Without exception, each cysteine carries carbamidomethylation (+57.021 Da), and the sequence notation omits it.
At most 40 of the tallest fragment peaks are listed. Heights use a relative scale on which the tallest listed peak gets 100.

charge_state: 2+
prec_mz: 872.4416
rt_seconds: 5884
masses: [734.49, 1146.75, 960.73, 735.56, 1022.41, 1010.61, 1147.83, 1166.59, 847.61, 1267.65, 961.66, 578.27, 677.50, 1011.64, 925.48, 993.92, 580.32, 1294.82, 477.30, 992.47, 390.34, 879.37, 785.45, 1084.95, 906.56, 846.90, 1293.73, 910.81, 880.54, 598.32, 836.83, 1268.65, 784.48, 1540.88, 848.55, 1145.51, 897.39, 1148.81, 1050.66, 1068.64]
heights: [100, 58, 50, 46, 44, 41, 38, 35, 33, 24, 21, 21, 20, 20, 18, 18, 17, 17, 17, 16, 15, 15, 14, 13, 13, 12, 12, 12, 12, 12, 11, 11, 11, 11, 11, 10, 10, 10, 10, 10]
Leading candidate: TADYFWLIGVTSWGK [confident]
Modified residues: none | Chemical formula: C85H118N18O22 | Precursor mass error: +1.1 ppm | Explained intensity: 71% | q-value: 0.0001 | Protein's organism: Gallus gallus | Measured neutral mass: 1742.869 Da
Peak identities: y3 (390.34) | y4 (477.30) | y5 (578.27) | b5-H2O (580.32) | b5 (598.32) | y6 (677.50) | y7 (734.49) | y7 iso1 (735.56) | b6 (784.48) | y8 (847.61) | y8 iso1 (848.55) | b7 (897.39) | y9 (960.73) | y9 iso1 (961.66) | b8 (1010.61) | b8 iso1 (1011.64) | y10 (1146.75) | y10 iso1 (1147.83) | b10 (1166.59) | b11 (1267.65) | b11 iso1 (1268.65) | y11 (1293.73) | b13 (1540.88)

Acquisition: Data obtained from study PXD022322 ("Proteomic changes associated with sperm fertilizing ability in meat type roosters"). Species of origin: Gallus gallus. Conditions of this sample: material: spermatozoa. Peptides were produced with trypsin as the protease. Data acquired on LTQ Orbitrap Velos. MS2 resolution: low (0.5 m/z tolerance).